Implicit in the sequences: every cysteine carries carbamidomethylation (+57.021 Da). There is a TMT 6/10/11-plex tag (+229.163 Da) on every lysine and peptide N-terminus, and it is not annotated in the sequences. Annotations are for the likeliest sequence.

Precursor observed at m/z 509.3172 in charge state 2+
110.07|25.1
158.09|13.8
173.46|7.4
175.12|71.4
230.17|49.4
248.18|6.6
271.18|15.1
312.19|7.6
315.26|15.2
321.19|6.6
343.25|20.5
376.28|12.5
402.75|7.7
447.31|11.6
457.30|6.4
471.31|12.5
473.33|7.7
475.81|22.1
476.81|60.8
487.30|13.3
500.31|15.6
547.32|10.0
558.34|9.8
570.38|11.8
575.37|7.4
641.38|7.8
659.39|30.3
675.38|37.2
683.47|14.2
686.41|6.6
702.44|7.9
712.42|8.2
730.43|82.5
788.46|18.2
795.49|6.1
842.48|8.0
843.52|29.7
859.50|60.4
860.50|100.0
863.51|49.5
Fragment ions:
  175.12 y1 +R
  547.32 y5
  675.38 y6 +Q
  343.25 b1 +I
  471.31 b2 +Q
  558.34 b3 +S
  659.39 b4 +T
  730.43 b5 +A
  843.52 b6 +L
  158.09 y1-NH3
  271.18 y2-NH3
  641.38 b4-H2O
  712.42 b5-H2O
  315.26 a1
  702.44 a5
  500.31 prec-H2O^2
  230.17 tag ion
Call: IQSTALR
Posterior probability: 0.99
Mods: only the fixed ones; Explained intensity: 48%; Cleavages seen: 6 of 6; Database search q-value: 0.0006; Protein match: Acetyl-CoA carboxylase 1 (ACACA, Q13085); Organism: Homo sapiens; Residues whose order the peaks leave open: none

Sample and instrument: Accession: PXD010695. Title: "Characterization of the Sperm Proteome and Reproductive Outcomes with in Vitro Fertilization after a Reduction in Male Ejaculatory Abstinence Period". Sample origin: Homo sapiens. Experimental condition: material: sperm from semen; clinical group: normal. Proteolytic enzyme: trypsin. Setup: Orbitrap Fusion, HCD.